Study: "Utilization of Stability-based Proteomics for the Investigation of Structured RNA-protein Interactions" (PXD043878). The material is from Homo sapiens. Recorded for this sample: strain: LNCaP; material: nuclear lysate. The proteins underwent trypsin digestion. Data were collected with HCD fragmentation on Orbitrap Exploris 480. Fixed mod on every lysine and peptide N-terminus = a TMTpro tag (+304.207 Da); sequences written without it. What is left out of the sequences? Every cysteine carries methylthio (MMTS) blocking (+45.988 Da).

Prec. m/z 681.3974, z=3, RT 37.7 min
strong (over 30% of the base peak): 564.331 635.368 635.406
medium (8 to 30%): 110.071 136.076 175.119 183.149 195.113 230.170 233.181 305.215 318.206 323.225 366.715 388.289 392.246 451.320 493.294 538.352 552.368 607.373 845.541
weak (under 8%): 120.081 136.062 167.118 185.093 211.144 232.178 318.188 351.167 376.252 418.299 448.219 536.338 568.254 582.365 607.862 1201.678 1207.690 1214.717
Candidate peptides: {"STAAPPPPSSPLPSK": 0.99}
Calculated mass: 2041.1705 Da
Precursor mass error: -0.1 ppm
Matched intensity: 64%
Backbone bonds with an ion: 8 of 14
Protein: Ubiquitin-associated protein 2-like (UBAP2L, Q14157)
Observed mass: 2041.170 Da
Termini: one end was not made by the enzyme
Marked peaks: {"int PP-CO": 167.118, "int PL-CO": 183.149, "int PS": 185.093, "int PP": 195.113, "int PL": 211.144, "whole tag": 305.215, "y3^2": 318.206, "b1": 392.246, "y1": 451.320, "b2": 493.294, "a3": 536.338, "y2": 538.352, "b3": 564.331, "a4": 607.373, "b4": 635.368, "y3": 635.406, "y5": 845.541}